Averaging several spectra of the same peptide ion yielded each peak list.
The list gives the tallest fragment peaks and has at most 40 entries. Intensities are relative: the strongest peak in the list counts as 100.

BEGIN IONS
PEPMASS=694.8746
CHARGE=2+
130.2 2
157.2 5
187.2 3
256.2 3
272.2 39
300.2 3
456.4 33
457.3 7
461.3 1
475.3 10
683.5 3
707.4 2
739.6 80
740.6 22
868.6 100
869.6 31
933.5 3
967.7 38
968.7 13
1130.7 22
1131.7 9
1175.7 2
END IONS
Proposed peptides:
* EEYVEGLIAIPR 99%
Modified residues: none; Molecular formula: C63H101N15O20; Backbone bonds with an ion: 7 of 11; Residues the ladder does not order: A9-I10, P11-R12
Explained peaks: 868.6 y8, 739.6 y7, 272.2 y2, 967.7 y9, 456.4 y4, 869.6 y8 M+1, 740.6 y7 M+1, 1130.7 y10, 968.7 y9 M+1, 475.3 y9-H2O²⁺, 1131.7 y10 M+1, 457.3 y4 M+1, 157.2 y1-H2O, 933.5 b8, 707.4 b6

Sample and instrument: Sample from Zea mays. The fragmentation method was HCD. The fragment scans are low resolution (about ±0.5 m/z).